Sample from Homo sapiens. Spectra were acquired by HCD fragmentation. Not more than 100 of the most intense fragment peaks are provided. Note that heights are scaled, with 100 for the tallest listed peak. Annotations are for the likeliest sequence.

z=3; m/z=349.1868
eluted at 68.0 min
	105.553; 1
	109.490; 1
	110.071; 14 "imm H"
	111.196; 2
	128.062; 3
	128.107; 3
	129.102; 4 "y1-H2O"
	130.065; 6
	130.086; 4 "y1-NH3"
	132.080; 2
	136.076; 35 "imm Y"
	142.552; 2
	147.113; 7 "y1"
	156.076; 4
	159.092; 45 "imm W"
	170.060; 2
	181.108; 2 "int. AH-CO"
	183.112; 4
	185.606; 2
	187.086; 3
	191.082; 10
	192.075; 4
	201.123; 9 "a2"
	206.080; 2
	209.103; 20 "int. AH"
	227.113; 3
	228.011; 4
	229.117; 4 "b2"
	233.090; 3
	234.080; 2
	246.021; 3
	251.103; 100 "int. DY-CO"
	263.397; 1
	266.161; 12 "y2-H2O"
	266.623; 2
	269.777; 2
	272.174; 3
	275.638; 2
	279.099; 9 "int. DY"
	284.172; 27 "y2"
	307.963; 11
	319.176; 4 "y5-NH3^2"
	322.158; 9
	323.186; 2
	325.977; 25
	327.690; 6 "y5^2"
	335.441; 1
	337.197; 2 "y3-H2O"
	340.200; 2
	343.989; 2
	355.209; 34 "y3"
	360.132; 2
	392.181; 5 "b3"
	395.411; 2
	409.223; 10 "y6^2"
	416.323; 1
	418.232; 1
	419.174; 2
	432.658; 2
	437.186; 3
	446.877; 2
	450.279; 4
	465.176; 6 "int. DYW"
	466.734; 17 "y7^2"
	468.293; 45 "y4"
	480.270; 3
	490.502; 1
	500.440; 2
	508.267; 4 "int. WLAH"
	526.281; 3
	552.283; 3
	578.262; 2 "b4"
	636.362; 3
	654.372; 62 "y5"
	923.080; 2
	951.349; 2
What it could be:
#1 IDYWLAHK, probability 0.99
Mods: none | Molecular formula: C51H72N12O12 | Calculated mass: 1044.5393 Da | Mass error: -0.7 ppm | Bond coverage: 7 of 7 | Taxon: Homo sapiens | Order not shown by the fragments: none